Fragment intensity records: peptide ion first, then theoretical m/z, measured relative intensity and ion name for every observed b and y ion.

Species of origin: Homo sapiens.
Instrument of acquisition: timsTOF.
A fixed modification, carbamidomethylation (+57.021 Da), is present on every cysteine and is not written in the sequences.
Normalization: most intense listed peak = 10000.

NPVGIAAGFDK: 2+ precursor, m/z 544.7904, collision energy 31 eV
608.304 | 10000 [y6]
537.267 | 8604 [y5]
877.478 | 7793 [y9]
311.171 | 6323 [b3]
778.409 | 5811 [y8]
481.277 | 4707 [b5]
942.468 | 4265 [b10]
721.388 | 3381 [y7]

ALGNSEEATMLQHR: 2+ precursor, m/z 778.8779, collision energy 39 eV
553.320 | 10000 [y4]
312.178 | 8149 [y2]
785.409 | 7563 [y6]
440.236 | 6641 [y3]
772.347 | 6470 [b8]
572.267 | 6304 [b6]
985.488 | 5967 [y8]
1372.627 | 5293 [y12]
684.361 | 5044 [y5]
1201.563 | 4453 [y10]
1114.531 | 4202 [y9]
1245.578 | 3445 [b12]
856.446 | 3362 [y7]
1382.637 | 3276 [b13]
1117.519 | 3110 [b11]
701.310 | 2773 [b7]

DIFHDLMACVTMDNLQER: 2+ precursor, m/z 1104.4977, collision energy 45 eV
1105.531 | 10000 [y9]
229.118 | 7856 [b2]
741.357 | 7002 [b6]
1006.462 | 6143 [y8]
774.374 | 5713 [y6]
545.304 | 4856 [y4]
628.273 | 4785 [b5]
1303.581 | 4644 [b11]
943.434 | 3787 [b8]
659.347 | 3713 [y5]
872.397 | 2357 [b7]
1265.561 | 2142 [y10]
513.246 | 1714 [b4]

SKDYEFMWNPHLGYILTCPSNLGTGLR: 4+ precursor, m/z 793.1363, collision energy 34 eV
503.294 | 10000 [y5]
457.756 | 7554 [y9 2+]
914.505 | 5654 [y9]
997.977 | 2983 [b16 2+]
941.435 | 2408 [b15 2+]
616.378 | 1936 [y6]
537.772 | 1926 [y10 2+]
884.893 | 1511 [b14 2+]
451.192 | 1445 [b7 2+]
774.851 | 1407 [b12 2+]
817.453 | 1246 [y8]
1128.516 | 1218 [b18 2+]
644.838 | 1180 [y12 2+]
601.253 | 1143 [b9 2+]
730.421 | 1143 [y7]
365.714 | 1067 [y7 2+]
288.203 | 1048 [y2]
331.161 | 1048 [b3]
1074.536 | 1029 [y10]
1042.041 | 916 [y19 2+]
718.309 | 887 [b11 2+]
1087.455 | 887 [b8]
1048.501 | 803 [b17 2+]
588.296 | 765 [y11 2+]
494.225 | 737 [b4]
216.134 | 727 [b2]
345.224 | 708 [y3]
1441.667 | 680 [b25 2+]
446.272 | 661 [y4]
803.361 | 633 [b13 2+]
770.336 | 623 [b6]
1338.657 | 595 [y23 2+]
811.422 | 576 [y15 2+]
1135.081 | 538 [y20 2+]
1201.498 | 538 [b9]
623.267 | 491 [b5]
1175.584 | 491 [y11]
901.376 | 453 [b7]
1220.559 | 434 [b20 2+]
1277.580 | 397 [b21 2+]
1605.715 | 368 [b13]
1288.668 | 293 [y12]

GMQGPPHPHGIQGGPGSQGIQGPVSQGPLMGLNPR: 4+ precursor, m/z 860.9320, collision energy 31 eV
585.308 | 10000 [y11 2+]
556.320 | 6304 [y5]
477.763 | 4548 [y9 2+]
897.497 | 3457 [y8]
775.909 | 3430 [y15 2+]
541.792 | 3218 [y10 2+]
386.215 | 3164 [y3]
1136.556 | 3164 [b24 2+]
683.369 | 3032 [y13 2+]
954.519 | 3005 [y9]
619.298 | 2952 [b12 2+]
1009.984 | 2820 [b21 2+]
711.880 | 2554 [y14 2+]
889.413 | 2554 [b19 2+]
1244.101 | 2446 [b26 2+]
1102.566 | 2394 [y23 2+]
449.252 | 2313 [y8 2+]
705.314 | 2155 [b7]
1082.578 | 2155 [y10]
1471.711 | 2155 [b31 2+]
676.320 | 2128 [b14 2+]
1169.609 | 2101 [y11]
1272.612 | 2074 [b27 2+]
1377.680 | 1941 [b29 2+]
1038.495 | 1835 [b22 2+]
344.184 | 1729 [y6 2+]
860.902 | 1702 [b18 2+]
945.955 | 1702 [b20 2+]
1180.072 | 1676 [b25 2+]
1365.731 | 1676 [y13]
800.445 | 1649 [y7]
272.172 | 1543 [y2]
687.361 | 1516 [y6]
1321.138 | 1250 [b28 2+]
1251.648 | 1223 [y26 2+]
860.962 | 1011 [y17 2+]
1422.752 | 718 [y14]
499.299 | 638 [y4]

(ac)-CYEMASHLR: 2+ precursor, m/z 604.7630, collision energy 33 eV
843.414 | 10000 [y7]
495.154 | 6714 [b3]
714.372 | 4780 [y6]
1006.477 | 3901 [y8]
583.331 | 3755 [y5]
512.294 | 2277 [y4]
425.262 | 2228 [y3]
288.203 | 2212 [y2]
921.323 | 1187 [b7]
697.232 | 1089 [b5]
626.195 | 1008 [b4]
366.112 | 536 [b2]

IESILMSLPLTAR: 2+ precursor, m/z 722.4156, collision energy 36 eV
757.457 | 10000 [y7]
557.341 | 8765 [y5]
330.166 | 6113 [b3]
888.497 | 5190 [y8]
443.250 | 3462 [b4]
1001.581 | 3420 [y9]
556.334 | 2445 [b5]
347.204 | 1292 [y3]
670.425 | 1292 [y6]
687.375 | 1058 [b6]
1201.697 | 975 [y11]
774.407 | 865 [b7]
243.134 | 824 [b2]
1114.665 | 797 [y10]
1330.740 | 797 [y12]
246.156 | 756 [y2]
887.491 | 673 [b8]
460.288 | 604 [y4]

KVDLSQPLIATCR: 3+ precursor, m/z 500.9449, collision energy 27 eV
507.234 | 10000 [y4]
733.403 | 9204 [y6]
620.318 | 6826 [y5]
881.509 | 5479 [b8]
456.282 | 5317 [b4]
436.197 | 5161 [y3]
663.858 | 4919 [b12 2+]
830.455 | 4285 [y7]
671.372 | 3730 [b6]
543.314 | 3015 [b5]

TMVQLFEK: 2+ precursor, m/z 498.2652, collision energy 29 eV
763.435 | 10000 [y6]
664.366 | 3000 [y5]
536.308 | 2832 [y4]
894.475 | 2338 [y7]
423.224 | 2180 [y3]
276.155 | 1096 [y2]
460.222 | 1096 [b4]
849.417 | 940 [b7]
233.095 | 903 [b2]
573.307 | 880 [b5]
332.164 | 795 [b3]
720.375 | 301 [b6]

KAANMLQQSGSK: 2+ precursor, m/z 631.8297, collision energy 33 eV
634.315 | 10000 [y6]
378.198 | 7583 [y4]
878.440 | 5000 [y8]
1063.520 | 4194 [y10]
992.483 | 4072 [y9]
516.260 | 3953 [b5]
506.257 | 3792 [y5]
271.176 | 2622 [b3]
885.461 | 2622 [b8]
629.344 | 2500 [b6]
747.400 | 2419 [y7]
757.403 | 2379 [b7]
1116.547 | 2218 [b11]
972.493 | 2178 [b9]
291.166 | 1693 [y3]
1134.557 | 1693 [y11]

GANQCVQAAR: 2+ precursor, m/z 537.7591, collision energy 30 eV
544.320 | 10000 [y5]
445.252 | 6133 [y4]
704.351 | 3752 [y6]
243.109 | 3696 [b3]
317.193 | 3445 [y3]
946.452 | 1848 [y8]
832.409 | 1737 [y7]
630.266 | 1681 [b6]
758.325 | 1625 [b7]
829.362 | 1344 [b8]
900.399 | 1036 [b9]
371.167 | 869 [b4]
531.198 | 869 [b5]

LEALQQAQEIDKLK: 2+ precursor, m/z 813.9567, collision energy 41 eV
314.171 | 10000 [b3]
944.541 | 9883 [y8]
1200.658 | 8965 [y10]
873.504 | 8853 [y7]
555.314 | 8735 [b5]
427.255 | 7358 [b4]
503.319 | 7124 [y4]
1072.600 | 6782 [y9]
683.372 | 6553 [b6]
754.409 | 4368 [b7]
1384.779 | 3218 [y12]

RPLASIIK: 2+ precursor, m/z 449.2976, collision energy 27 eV
638.398 | 10000 [b6]
751.482 | 6226 [b7]
525.314 | 5195 [b5]
438.282 | 2393 [b4]
460.313 | 1868 [y4]
367.245 | 1770 [b3]
260.197 | 1576 [y2]
741.487 | 1265 [y7]